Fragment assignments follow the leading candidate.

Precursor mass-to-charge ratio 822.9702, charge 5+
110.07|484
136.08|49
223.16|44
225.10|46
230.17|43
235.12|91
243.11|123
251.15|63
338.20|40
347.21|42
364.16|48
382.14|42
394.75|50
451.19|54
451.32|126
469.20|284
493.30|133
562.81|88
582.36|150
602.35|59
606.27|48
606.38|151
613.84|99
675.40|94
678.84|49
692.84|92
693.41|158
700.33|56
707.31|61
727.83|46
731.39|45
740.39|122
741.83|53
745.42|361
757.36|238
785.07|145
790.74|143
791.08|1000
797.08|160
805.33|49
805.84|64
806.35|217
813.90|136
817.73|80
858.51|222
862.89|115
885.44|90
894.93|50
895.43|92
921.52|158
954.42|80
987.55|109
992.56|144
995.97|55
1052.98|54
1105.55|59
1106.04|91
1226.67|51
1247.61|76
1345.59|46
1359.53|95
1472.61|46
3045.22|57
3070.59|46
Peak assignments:
243.11 y2
469.20 y4
606.27 y5
707.31 y6
1359.53 y11
1472.61 y12
805.33 y13++
954.42 y16++
493.30 b2
606.38 b3
693.41 b4
921.52 b6
992.56 b7
1226.67 b9
613.84 b9++
894.93 b14++
995.97 b16++
1052.98 b17++
225.10 y2-H2O
451.19 y4-H2O
1345.59 y24-H3PO4++
675.40 b4-H2O
740.39 b12-H3PO4++
364.16 int. HPE
110.07 Imm-H
136.08 Imm-Y
895.43 b14++ 13C
Interpretation: [TMTpro]-TSLSLDAPHPSS[Phospho]PNSDNVGQLHIMDYNETHPEHS, 80% / [TMTpro]-TSLSLDAPHPS[Phospho]SPNSDNVGQLHIMDYNETHPEHS, 20%

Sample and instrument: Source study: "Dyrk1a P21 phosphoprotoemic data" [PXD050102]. Sample origin: Mus musculus. Sample conditions: material: whole brain; time: postnatal day 21; extract: phosphopeptide immunoaffinity enrichment. Protein digestion was performed with trypsin. Mass spectrometer: Orbitrap Fusion. Fragmentation method: HCD.